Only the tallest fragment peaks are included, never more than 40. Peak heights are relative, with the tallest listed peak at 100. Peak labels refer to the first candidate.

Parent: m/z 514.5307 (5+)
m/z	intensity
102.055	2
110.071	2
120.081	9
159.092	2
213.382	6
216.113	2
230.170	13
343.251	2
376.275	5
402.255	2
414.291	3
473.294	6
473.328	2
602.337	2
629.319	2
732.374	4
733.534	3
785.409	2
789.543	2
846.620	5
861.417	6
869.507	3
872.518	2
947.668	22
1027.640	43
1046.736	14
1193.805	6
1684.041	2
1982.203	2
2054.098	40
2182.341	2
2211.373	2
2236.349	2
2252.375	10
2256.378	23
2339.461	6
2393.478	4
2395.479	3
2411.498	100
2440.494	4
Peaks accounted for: 376.275 is y1, 473.328 is y2, 1684.041 is y8, 1982.203 is y11, 102.055 is imm(E), 120.081 is imm(F), 230.170 is intact tag
Likeliest peptide: (tmt)-K(tmt)QGIFGK(tmt)YEK(tmt)PK(tmt) 90%
Formula: C107[13C]20H207N22[15N]5O27; Mass error: -0.2 ppm; Bond coverage: 4 of 11; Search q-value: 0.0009; Protein match: Echinoderm microtubule-associated protein-like 4 (EML4, Q9HC35); Protein's organism: Homo sapiens; Stretches of unproven order: Q2-I4, F5-K10

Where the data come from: Sample organism: Homo sapiens. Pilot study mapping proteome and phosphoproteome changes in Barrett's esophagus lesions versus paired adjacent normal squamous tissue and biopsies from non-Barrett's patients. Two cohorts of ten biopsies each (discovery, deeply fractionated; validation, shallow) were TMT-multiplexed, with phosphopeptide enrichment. Sample details: material: esophageal biopsy; multiplexed: Barrett's esophagus, paired adjacent normal and non-Barrett's control biopsies. Proteolysis: trypsin. Analysis was carried out on Q Exactive HF-X. Fragments with a clear isotope pattern were recalculated as singly charged ions.